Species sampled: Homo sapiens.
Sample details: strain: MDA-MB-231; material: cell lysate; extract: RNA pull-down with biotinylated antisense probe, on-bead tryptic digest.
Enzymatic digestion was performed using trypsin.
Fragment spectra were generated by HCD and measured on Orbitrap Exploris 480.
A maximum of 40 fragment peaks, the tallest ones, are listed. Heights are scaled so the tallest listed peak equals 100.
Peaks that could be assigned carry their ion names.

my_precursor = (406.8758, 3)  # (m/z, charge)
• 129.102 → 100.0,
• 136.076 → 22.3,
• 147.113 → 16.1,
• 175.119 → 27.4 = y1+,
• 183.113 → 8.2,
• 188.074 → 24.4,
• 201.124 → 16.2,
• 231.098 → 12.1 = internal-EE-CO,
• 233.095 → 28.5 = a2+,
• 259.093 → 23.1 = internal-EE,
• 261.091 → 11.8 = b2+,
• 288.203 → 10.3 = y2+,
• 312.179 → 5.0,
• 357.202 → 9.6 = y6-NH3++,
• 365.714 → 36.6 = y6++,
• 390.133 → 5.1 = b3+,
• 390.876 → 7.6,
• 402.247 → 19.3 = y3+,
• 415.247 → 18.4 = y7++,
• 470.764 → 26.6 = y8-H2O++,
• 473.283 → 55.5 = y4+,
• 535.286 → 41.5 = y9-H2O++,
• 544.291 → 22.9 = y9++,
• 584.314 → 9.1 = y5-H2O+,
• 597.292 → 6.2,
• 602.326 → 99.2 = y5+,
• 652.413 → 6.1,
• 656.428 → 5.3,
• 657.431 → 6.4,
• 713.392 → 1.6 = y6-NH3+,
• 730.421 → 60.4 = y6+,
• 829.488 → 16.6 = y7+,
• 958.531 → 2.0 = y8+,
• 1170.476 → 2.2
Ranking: {"MEEVKEANIR": "99%"}
Mods: none; Theoretical neutral mass: 1217.6074 Da; Mass error: -1.5 ppm; Intensity explained: 70%; Backbone bonds with an ion: 9 of 9; Organism: Homo sapiens; Precursor neutral mass: 1217.606 Da; Order taken from the database: none